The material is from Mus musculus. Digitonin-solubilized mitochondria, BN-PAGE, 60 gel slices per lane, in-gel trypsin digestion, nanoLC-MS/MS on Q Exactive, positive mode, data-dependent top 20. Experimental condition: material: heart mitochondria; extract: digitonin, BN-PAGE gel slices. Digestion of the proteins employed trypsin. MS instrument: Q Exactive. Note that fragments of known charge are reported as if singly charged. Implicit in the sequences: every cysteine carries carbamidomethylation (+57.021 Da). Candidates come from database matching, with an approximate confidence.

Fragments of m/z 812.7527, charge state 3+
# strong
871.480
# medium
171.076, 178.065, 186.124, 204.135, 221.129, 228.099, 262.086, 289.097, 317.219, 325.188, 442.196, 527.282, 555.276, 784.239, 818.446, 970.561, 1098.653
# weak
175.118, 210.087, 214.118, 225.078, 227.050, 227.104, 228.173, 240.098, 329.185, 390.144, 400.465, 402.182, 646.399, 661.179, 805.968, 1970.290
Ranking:
- ASSTCQLTFENVKVPETNILGK [weak]
Measured neutral mass: 2435.236 Da
Annotated peaks: 186.12 y(2)-H2O, 204.14 y(2), 214.12 internal NV, 227.10 internal PE, 228.10 b(3)-H2O, 228.17 internal VK, 262.09 internal TC, 289.10 internal CQ, 317.22 y(3), 329.19 internal TNI, 390.14 internal TCQ, 402.18 internal CQL, 442.20 internal PETN, 555.28 internal PETNI, 970.56 y(9), 1098.65 y(10)